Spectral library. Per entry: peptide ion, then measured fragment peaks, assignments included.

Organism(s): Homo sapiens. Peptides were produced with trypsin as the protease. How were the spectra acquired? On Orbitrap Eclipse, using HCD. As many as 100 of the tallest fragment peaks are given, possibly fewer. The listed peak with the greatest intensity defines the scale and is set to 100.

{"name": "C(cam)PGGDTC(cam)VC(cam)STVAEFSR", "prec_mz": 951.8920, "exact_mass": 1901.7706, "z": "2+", "Mz": [120.0802,126.0540,129.1015,133.0416,136.0755,138.0537,149.6296,155.0810,158.0921,167.0813,169.1334,173.1272,175.1180,181.5360,181.5658,199.1815,201.1232,204.0858,212.1018,213.0723,226.1196,227.1744,228.1352,230.0950,241.0660,242.1517,245.1254,249.1586,258.0908,262.1544,267.6416,270.0905,274.0953,298.0867,312.1570,315.1096,321.1194,326.1776,327.1334,330.1643,361.1824,392.2005,399.1497,409.2172,431.1973,446.2736,458.2179,470.1321,487.1629,494.2289,538.2716,545.2282,570.1935,588.2298,592.3064,609.3001,626.3076,631.2701,648.3263,708.3561,719.3237,755.3815,809.4126,834.3873,847.2914,863.4230,871.8770,872.3766,896.4327,897.4529,921.4395,933.4598,934.4191,942.8955,943.4011,1005.4012,1056.4701,1062.4285,1106.5231,1107.0435,1133.4982,1142.0406,1155.5428,1157.5171,1162.5975,1197.5684,1206.0703,1206.5878,1233.5824,1256.1433,1297.5912,1298.5679,1315.5586,1316.5334,1328.1796,1416.6217,1588.6765,1589.6598,1645.6732,1646.7108], "intensity": [15,10,22,24,15,18,13,9,13,10,10,22,48,9,20,10,27,15,12,9,14,11,13,11,10,11,15,10,20,11,8,12,13,13,15,25,9,9,18,12,14,8,12,31,11,15,11,11,22,11,15,10,13,10,23,35,12,13,11,13,14,12,15,20,15,27,14,23,36,17,11,14,20,26,43,15,100,16,69,68,20,35,56,16,18,16,37,39,16,20,13,16,38,22,14,34,26,14,34,19], "ion": ["immonium F","","","a1","","","","","y1-NH3","","","","y1","","","","","","int. PGG","","","","","a2","","","y2-NH3","","b2","y2","","","","","","b3","","","","","","y3-NH3","","y3","","","","","b5","","y4","","b6-H2O","","","y5","","","","y6","","","y7","","b8","","y16 2+","y16 2+ 13C","y8","","","","","precursor-H2O 2+","precursor-H2O 2+ 13C","","y9","","","","","","y10","","","","","","","","y11-H2O","y11-NH3","y11","","","y12","y14","","y15",""]}
Confidence: 0.99